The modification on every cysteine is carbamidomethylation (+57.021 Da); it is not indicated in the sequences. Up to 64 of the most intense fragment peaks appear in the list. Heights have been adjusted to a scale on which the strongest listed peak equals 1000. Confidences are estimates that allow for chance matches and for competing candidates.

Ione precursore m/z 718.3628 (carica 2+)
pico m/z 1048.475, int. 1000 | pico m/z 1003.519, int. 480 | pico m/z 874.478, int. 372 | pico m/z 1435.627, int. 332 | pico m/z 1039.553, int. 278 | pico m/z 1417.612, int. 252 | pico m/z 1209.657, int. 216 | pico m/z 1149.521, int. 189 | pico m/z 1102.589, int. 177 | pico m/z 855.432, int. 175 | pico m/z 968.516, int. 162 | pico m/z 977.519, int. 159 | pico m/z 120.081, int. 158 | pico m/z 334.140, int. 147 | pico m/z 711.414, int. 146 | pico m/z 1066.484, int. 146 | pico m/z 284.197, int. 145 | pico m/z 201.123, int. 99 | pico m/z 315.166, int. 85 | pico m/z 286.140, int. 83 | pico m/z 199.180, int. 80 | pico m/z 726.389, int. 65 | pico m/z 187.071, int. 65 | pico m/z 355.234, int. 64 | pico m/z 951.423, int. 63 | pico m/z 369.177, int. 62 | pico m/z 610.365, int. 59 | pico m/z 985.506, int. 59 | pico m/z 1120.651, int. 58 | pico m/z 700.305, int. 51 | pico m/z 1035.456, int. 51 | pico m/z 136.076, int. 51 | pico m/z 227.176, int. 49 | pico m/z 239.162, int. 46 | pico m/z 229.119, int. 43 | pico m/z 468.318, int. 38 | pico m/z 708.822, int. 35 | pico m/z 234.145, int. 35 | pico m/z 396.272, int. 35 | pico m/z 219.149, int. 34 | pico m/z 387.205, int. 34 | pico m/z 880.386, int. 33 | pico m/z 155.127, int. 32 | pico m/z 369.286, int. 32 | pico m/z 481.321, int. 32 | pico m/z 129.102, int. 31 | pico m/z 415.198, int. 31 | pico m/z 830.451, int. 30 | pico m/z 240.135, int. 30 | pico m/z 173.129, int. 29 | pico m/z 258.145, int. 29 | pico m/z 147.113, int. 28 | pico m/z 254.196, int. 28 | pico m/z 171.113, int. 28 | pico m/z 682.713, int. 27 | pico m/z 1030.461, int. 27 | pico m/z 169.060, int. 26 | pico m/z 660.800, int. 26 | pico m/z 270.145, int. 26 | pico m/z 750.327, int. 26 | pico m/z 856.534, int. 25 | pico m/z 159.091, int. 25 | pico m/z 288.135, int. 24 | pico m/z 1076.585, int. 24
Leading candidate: EGFVEYTEQVVK[Label:13C(6)15N(2)], probability 0.99
Mass error: -0.8 ppm | Matched intensity: 29% | Bonds covered: 9 of 11 | Observed mass: 1434.711 Da | Order not fixed by the main ion series: E1-G2, Q9-V10
Explained peaks: 155.127 y1 | 254.196 y2 | 481.321 y4 | 610.365 y5 | 711.414 y6 | 874.478 y7 | 1003.519 y8 | 1102.589 y9 | 187.071 b2 | 334.140 b3 | 985.506 y8-H2O | 169.060 b2-H2O | 415.198 b4-H2O | 120.081 imm F | 136.076 imm Y

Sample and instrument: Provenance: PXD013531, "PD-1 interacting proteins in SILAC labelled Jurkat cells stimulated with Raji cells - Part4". Sample: Homo sapiens. The proteins underwent trypsin digestion. Instrument | Orbitrap Fusion Lumos. Fragments with a clear isotope pattern were recalculated as singly charged ions.